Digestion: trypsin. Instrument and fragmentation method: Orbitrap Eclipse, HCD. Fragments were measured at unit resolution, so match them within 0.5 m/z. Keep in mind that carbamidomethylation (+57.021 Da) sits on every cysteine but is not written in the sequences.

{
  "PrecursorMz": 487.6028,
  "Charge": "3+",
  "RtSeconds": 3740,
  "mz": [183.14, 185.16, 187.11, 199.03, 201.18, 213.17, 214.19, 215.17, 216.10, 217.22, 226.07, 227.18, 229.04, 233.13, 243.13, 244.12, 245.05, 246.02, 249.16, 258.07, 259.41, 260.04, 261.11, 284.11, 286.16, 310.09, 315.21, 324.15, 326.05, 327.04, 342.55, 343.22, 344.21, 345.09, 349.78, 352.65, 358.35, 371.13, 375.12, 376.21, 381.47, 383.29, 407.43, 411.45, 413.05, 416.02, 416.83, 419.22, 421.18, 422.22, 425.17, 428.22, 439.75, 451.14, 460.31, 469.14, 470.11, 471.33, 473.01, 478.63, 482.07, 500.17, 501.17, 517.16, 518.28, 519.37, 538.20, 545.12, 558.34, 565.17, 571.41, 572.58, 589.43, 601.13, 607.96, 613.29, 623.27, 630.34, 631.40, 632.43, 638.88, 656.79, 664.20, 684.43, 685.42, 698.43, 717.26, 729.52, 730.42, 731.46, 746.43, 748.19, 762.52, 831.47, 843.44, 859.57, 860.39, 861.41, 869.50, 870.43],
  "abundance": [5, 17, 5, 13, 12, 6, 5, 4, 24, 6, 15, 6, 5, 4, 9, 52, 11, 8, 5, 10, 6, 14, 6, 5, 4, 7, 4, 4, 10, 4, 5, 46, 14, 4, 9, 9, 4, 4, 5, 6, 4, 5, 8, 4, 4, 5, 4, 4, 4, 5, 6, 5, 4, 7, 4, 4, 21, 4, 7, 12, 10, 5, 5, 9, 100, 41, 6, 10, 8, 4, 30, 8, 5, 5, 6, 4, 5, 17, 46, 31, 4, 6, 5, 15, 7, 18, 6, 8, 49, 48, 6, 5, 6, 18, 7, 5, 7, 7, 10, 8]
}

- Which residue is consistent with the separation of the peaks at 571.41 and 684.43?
  They sit 113.02 apart, and that matches leucine or isoleucine (L/I) (residue mass 113.08).

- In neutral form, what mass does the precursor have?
  Neutral mass = 3 × (m/z − 1.00728) = 1459.787 Da.

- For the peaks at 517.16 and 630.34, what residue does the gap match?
  They sit 113.18 apart, and that matches leucine or isoleucine (L/I) (residue mass 113.08).

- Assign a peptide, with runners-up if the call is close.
  MQISGIFLTSHVK [very strong, 99%]

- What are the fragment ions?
  383.29  y3+
571.41  y5+
684.43  y6+
831.47  y7+
545.12  y10++
260.04  b2+
460.31  b4+
517.16  b5+
630.34  b6+
243.13  b2-NH3+
572.58  y5+ 13C
685.42  y6+ 13C

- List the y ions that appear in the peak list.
  y3, y5, y6, y7 and y10.